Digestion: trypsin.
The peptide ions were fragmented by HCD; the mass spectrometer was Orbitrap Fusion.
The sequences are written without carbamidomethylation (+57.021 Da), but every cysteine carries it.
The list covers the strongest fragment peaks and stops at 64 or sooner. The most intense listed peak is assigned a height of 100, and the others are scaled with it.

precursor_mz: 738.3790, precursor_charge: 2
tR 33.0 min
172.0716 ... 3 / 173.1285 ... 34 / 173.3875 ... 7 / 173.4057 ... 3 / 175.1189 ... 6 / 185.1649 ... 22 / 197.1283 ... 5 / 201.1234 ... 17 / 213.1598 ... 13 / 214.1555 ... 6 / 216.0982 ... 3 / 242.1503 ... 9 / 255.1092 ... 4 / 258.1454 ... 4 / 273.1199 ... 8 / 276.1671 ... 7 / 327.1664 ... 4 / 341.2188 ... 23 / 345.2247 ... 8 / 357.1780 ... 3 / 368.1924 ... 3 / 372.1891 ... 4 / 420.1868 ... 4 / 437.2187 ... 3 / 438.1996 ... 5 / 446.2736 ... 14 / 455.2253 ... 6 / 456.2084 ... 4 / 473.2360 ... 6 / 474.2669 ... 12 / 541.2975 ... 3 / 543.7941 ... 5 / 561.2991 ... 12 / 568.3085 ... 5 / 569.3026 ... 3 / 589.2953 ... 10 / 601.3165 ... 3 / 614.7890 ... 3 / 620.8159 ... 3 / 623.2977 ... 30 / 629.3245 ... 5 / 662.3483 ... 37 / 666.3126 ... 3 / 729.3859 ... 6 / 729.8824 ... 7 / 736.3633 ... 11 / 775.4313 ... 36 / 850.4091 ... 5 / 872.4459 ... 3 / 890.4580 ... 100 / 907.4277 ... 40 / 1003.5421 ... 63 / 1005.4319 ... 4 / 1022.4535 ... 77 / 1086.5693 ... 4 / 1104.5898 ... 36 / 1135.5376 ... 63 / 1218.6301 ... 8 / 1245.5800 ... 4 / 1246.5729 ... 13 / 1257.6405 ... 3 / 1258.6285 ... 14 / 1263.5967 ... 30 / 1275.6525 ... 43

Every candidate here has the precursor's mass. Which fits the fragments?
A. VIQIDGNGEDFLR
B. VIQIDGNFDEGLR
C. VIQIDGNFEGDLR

B, which is VIQIDGNFDEGLR.

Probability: 0.99
Identified fragments: 1022.4535 -> y9 | 1135.5376 -> y10 | 907.4277 -> y8 | 623.2977 -> y11-H2O^2+ | 1263.5967 -> y11 | 341.2188 -> b3 | 185.1649 -> a2 | 213.1598 -> b2 | 1246.5729 -> y11-NH3 | 474.2669 -> y4 | 736.3633 -> y6 | 589.2953 -> y5 | 345.2247 -> y3 | 175.1189 -> y1 | 850.4091 -> y7 | 1005.4319 -> y9-NH3 | 1245.5800 -> y11-H2O | 357.1780 -> int QID
Likely interfering peptide: SLGNTLDLTDAVTR, charge 2, m/z 738.39; its peaks: 201.1234 -> b2 | 258.1454 -> b3 | 276.1671 -> y2 | 372.1891 -> b4 | 446.2736 -> y4 | 473.2360 -> b5 | 561.2991 -> y5 | 662.3483 -> y6 | 775.4313 -> y7 | 890.4580 -> y8 | 1003.5421 -> y9 | 1104.5898 -> y10 | 1218.6301 -> y11 | 1275.6525 -> y12